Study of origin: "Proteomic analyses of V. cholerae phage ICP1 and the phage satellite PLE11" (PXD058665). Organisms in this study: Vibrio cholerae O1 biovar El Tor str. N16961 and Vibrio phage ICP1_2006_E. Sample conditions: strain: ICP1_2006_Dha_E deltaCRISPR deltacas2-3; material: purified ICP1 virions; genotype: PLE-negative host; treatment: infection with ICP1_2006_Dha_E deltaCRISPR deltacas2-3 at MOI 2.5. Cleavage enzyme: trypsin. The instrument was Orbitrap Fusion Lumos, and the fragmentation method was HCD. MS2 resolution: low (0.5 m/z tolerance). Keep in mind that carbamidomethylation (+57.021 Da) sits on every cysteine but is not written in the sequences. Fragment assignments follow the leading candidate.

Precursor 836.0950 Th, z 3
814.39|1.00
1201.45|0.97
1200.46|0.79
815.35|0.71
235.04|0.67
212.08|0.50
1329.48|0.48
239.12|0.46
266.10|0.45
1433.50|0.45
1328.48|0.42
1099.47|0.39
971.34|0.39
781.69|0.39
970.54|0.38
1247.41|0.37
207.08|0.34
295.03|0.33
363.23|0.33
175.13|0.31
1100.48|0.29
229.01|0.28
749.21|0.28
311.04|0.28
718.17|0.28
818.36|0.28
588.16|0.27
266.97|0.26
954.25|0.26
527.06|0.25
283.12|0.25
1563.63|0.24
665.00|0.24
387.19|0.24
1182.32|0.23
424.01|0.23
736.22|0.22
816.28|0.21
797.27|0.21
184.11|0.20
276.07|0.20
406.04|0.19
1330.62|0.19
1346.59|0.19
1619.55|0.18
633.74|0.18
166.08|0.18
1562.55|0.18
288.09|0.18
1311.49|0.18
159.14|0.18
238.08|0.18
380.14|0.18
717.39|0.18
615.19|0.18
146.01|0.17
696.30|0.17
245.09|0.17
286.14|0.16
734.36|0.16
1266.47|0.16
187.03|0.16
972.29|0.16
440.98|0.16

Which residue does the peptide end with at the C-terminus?
Arginine (R).

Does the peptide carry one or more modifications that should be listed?
No reportable modification.

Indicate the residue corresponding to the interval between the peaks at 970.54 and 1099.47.
The difference is 128.93, which corresponds to glutamate (E), residue mass 129.04.

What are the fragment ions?
175.13 → y1 +R
288.09 → y2 +I
387.19 → y3 +V
588.16 → y5 +SN
717.39 → y6 +E
814.39 → y7 +P
970.54 → y9 +GV
1099.47 → y10 +E
1200.46 → y11 +T
1328.48 → y12 +K
665.00 → y12^2+
1562.55 → y14 +PH
781.69 → y14^2+
229.01 → b3 +GNG
212.08 → b3-NH3
440.98 → b5-H2O
797.27 → b16^2+ or y7-NH3
1100.48 → y10 iso1

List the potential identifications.
GNGTEVASLDPHKTEGVPESNVIR
Confidence: almost certain

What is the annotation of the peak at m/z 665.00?
The annotation at m/z 665.00 is y12^2+, which stands for the last 12 residues (KTEGVPESNVIR), charge 2+.